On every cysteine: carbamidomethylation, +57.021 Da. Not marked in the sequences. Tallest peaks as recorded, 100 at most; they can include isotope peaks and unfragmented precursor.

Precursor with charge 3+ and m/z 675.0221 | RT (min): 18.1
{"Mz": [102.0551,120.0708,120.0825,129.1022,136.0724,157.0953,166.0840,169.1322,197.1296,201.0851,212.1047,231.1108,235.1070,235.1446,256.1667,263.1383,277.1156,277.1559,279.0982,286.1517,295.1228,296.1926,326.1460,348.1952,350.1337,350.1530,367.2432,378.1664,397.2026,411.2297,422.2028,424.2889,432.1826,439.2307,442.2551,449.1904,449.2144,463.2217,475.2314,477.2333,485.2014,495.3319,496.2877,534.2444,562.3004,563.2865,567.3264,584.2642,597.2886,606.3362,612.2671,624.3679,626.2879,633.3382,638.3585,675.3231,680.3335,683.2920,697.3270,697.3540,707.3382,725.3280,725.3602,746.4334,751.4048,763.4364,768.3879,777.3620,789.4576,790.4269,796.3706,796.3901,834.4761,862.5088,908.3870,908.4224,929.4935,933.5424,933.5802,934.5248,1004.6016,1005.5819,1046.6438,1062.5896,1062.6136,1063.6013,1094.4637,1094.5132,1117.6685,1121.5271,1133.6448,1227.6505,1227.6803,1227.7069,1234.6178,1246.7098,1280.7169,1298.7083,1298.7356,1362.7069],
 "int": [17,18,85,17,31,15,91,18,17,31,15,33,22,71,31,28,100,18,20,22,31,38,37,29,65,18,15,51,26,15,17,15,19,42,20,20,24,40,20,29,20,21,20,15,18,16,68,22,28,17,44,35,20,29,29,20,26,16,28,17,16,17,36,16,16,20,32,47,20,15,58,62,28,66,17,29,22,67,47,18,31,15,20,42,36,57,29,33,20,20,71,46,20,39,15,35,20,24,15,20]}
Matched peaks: [(166.0840, "y1"), (789.4576, "y7"), (1227.6803, "y11"), (1298.7083, "y12"), (263.1383, "b2"), (378.1664, "b3"), (612.2671, "b5"), (725.3602, "b6"), (796.3901, "b7"), (1121.5271, "b10"), (1234.6178, "b11"), (1362.7069, "b12"), (929.4935, "b17²⁺"), (277.1156, "y2-H2O"), (1280.7169, "y12-H2O"), (707.3382, "b6-H2O"), (235.1446, "a2"), (697.3540, "a6"), (326.1460, "int. PNN"), (348.1952, "int. AYL"), (350.1337, "int. YDA"), (424.2889, "int. KPVV"), (439.2307, "int. PNNL"), (463.2217, "int. DAYL"), (567.3264, "int. PNNLK"), (102.0551, "Imm-E"), (120.0825, "Imm-F")]
Sequence: VYDAYLAPNNLKPVVAEF
Estimated probability: 99%
Lower-ranked matches: -
Modifications: none | Chemical formula: C96H143N21O27 | Calculated monoisotopic mass: 2022.0462 Da | Precursor error: -0.9 ppm | Bond coverage: 9 of 17 | Protein: Serotransferrin (TF, P02787) | Location: 86-103 | Organism: Homo sapiens | Neutral mass: 2022.044 Da | Stretches of unproven order: V1-Y2, A4-Y5, P8-N10, P13-E17

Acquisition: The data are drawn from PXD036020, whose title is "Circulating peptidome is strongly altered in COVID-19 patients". This one is from Homo sapiens. Conditions of this sample: material: citrate plasma; extract: peptides (anion exchange enrichment, C18 SPE); clinical group: SARS-CoV-2 negative control. No enzymatic digestion preceded the measurement of these peptides. Acquisition was done on Q Exactive Plus.